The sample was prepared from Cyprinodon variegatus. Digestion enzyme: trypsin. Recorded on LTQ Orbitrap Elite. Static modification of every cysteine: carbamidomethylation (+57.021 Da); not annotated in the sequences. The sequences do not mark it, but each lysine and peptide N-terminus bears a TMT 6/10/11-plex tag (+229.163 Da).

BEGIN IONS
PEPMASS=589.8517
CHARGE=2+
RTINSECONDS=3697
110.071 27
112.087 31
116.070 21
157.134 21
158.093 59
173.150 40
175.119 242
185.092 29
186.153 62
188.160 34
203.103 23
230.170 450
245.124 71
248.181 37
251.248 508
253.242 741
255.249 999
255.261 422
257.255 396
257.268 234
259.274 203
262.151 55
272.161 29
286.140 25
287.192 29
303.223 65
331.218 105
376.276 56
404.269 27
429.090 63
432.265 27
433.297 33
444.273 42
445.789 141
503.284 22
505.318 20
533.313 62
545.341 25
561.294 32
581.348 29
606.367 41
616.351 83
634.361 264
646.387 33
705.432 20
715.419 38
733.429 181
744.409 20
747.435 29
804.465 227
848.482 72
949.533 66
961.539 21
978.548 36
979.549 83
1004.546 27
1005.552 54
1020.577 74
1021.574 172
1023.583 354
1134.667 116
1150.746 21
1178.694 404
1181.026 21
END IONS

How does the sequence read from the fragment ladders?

Precursor record: m/z 589.8517 | charge 2+ | neutral mass 1177.689 Da.

Reading from the C-terminal end, the y series starts at water plus a proton (19.018):
y1 175.119: +156.101 = R
y2 262.151: +87.032 = S
y? 545.341: +283.190 = unidentified residues
y? 646.387: +101.046 = T
y? 747.435: +101.048 = T
y? 848.482: +101.047 = T
What remains between the final y ion and the whole peptide (MH+)? 330.21 = T with the terminal +229.16

b series, N-terminal residue first, counted from a proton (1.007):
b1 331.218: +330.211 = T with the terminal +229.16
b2 432.265: +101.047 = T
b3 533.313: +101.048 = T
b4 634.361: +101.048 = T
b5 733.429: +99.068 = V
b6 804.465: +71.036 = A
From the final b ion to the whole peptide (MH+ minus water): 356.22 = unidentified residues

From b 804.465, y 262.151 and the neutral mass: 113.09 = L/I

The sequence assigned to this spectrum is TTTTVAISR, and its computed mass is 1177.687 Da. The steps do not tell L from I, so the letters chosen there are not shown by the ladders.

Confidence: confident
Assignments: {"imm R-17": 112.087, "y1-17": 158.093, "y1": 175.119, "intact tag": 230.170, "y2-17": 245.124, "y2": 262.151, "int TVA": 272.161, "a1": 303.223, "b1": 331.218, "a2": 404.269, "b2": 432.265, "a3": 505.318, "b3": 533.313, "y5": 545.341, "a4": 606.367, "b4-18": 616.351, "b4": 634.361, "y6": 646.387, "a5": 705.432, "b5-18": 715.419, "b5": 733.429, "y7": 747.435, "b6": 804.465, "y8": 848.482, "precursor": 1178.694}